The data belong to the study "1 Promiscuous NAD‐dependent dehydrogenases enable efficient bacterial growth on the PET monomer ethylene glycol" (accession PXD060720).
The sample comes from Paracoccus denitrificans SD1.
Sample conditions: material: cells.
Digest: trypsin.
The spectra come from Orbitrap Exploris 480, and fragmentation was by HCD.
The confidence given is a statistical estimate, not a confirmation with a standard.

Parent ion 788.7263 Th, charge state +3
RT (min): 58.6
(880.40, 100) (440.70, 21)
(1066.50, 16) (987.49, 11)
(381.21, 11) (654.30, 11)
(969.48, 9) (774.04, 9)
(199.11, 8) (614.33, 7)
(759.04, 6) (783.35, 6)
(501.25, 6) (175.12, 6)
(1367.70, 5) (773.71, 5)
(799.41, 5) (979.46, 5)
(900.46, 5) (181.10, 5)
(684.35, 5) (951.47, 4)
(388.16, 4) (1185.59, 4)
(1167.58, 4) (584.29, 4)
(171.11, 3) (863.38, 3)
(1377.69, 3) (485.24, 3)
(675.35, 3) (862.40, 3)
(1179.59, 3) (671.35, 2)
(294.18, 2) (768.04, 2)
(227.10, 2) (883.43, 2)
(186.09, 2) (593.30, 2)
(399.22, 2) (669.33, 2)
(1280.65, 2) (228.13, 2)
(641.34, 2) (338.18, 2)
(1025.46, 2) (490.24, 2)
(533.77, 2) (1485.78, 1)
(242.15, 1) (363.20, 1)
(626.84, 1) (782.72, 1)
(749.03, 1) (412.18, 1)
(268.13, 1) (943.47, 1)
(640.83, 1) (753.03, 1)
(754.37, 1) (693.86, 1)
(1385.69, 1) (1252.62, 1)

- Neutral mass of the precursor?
  Neutral mass = 3 × (m/z − 1.00728) = 2363.157 Da.

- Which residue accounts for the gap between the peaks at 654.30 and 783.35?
  The step is 129.05; glutamate (E) has residue mass 129.04 and matches it.

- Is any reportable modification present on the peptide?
  None.

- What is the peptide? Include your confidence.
  YSHLIGQTSPTISVPEGQMYR
Estimated probability: 0.99

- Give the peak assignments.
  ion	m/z
y1 +R	175.12
y2 +Y	338.18
y5 +GQM	654.30
y6 +E	783.35
y7 +P	880.40
y7^2	440.70
y8 +V	979.46
y8^2	490.24
y9 +S	1066.50
y10 +I	1179.59
y12 +PT	1377.69
b3 +YSH	388.16
b4 +L	501.25
b5 +I	614.33
b6 +G	671.35
b7 +Q	799.41
b8 +T	900.46
b9 +S	987.49
b11 +PT	1185.59
b11^2	593.30
b13 +IS	1385.69
y7-NH3	863.38
b8-NH3	883.43
b9-H2O	969.48
b9-H2O^2	485.24
b10-H2O^2	533.77
b11-H2O	1167.58
b11-H2O^2	584.29
b12-H2O^2	640.83
b13-H2O	1367.70
b13-H2O^2	684.35
precursor-H2O^3	782.72
IG internal	171.11
PT-H2O internal	181.10
GQ internal	186.09
PT internal	199.11
PE internal	227.10
SPTI internal	399.22
PEGQ internal	412.18
b12-H2O^2 iso1	641.34